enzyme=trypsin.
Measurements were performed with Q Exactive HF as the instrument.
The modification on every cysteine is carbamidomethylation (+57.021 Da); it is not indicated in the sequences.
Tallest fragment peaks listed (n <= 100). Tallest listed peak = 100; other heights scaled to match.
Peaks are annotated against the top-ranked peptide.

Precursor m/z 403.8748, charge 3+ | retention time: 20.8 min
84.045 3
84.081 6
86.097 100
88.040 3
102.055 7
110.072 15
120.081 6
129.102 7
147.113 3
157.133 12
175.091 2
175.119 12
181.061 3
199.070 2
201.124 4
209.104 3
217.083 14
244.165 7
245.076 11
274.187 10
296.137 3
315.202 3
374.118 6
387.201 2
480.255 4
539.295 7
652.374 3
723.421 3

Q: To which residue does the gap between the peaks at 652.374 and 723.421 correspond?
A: The two peaks differ by 71.047; this matches alanine (A), residue mass 71.037.

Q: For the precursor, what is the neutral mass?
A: Evaluating 3 × (m/z − 1.00728) gives 1208.603 Da.

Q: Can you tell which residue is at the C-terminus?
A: Lysine, symbol K.

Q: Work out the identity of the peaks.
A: 147.113 [y1] | 244.165 [y2] | 315.202 [y3] | 539.295 [y5] | 652.374 [y6] | 723.421 [y7] | 129.102 [y1-H2O] | 201.124 [a2] | 209.104 [internal HA] | 217.083 [internal DE-CO] | 245.076 [internal DE] | 296.137 [internal SHA] | 374.118 [internal DEE] | 84.045 [imm E-H2O] | 84.081 [imm K-NH3] | 86.097 [imm L/I] | 88.040 [imm D] | 102.055 [imm E] | 110.072 [imm H]

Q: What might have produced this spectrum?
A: IDEEALSHAPK (confidence 0.99)

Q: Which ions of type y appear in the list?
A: y1, y2, y3, y5, y6 and y7.